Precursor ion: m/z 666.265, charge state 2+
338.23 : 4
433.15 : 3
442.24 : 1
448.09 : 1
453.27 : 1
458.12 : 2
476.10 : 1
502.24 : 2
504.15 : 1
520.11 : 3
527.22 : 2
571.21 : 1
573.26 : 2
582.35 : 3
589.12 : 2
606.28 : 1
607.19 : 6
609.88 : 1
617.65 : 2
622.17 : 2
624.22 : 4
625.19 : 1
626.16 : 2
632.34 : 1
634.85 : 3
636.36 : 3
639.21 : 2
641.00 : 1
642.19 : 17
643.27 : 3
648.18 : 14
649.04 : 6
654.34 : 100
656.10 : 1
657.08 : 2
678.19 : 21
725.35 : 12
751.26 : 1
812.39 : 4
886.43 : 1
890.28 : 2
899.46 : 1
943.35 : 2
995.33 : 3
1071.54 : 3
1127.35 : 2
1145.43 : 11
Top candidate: SDDDSSAPDGPTPA (prob. 90%)
Matched intensity: 64% | Bonds covered: 6 of 13 | Precursor neutral mass: 1330.515 Da | Residues the ladder does not order: S1-D4, P8-D9, G10-T12, P13-A14
Labelled peaks: 433.15 -> b4 | 442.24 -> y5 | 520.11 -> b5 | 589.12 -> b6-H2O | 607.19 -> b6 | 636.36 -> y7-H2O | 654.34 -> y7 | 678.19 -> b7 | 725.35 -> y8 | 812.39 -> y9 | 890.28 -> b9 | 1127.35 -> b12-H2O | 1145.43 -> b12

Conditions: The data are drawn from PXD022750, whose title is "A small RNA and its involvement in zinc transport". Sample from Haloferax volcanii. The sample: strain: H66; genotype: wild type; material: cells; extract: cytosolic fraction; medium: Hv-Ca medium with uracil; time: exponential phase (OD650 0.6-0.74). Enzyme used for proteolysis: trypsin. Acquisition details: instrument LTQ Orbitrap Velos, fragmentation CID. Fragment masses are of low resolution, good to about 0.5 m/z.